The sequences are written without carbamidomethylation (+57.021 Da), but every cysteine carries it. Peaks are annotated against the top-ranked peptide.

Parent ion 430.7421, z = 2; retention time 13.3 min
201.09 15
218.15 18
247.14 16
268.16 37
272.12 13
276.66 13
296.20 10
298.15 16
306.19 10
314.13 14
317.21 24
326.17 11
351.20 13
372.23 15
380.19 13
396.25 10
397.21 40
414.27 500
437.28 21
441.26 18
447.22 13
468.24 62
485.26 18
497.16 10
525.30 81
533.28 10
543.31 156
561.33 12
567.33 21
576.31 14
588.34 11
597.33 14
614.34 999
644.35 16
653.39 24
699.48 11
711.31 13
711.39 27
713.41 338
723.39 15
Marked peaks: 201.09 is internal AE, 218.15 is y2, 247.14 is b2, 268.16 is internal PVA, 317.21 is y3, 396.25 is y4-H2O, 414.27 is y4, 447.22 is b4, 525.30 is y5-H2O, 543.31 is y5, 614.34 is y6, 713.41 is y7
Call: FVAEPVAK (prob. 99%)
Modifications: none | Molecular formula: C41H65N9O11 | Precursor error: -12.4 ppm | Cleavages seen: 6 of 7 | Protein: Mannitol-1-phosphate 5-dehydrogenase (PDIGIT_LOCUS10693, A0A9W4XR37) | Location: 101-108 | Taxon: Periconia digitata | Measured neutral mass: 859.470 Da | Stretches of unproven order: A7-K8

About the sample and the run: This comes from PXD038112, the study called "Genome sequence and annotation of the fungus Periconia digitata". The sample was sourced from Periconia digitata. Conditions of this sample: strain: Y3 (CNCM I-4278); material: mycelium. Proteolysis: trypsin. The instrument used was timsTOF Pro.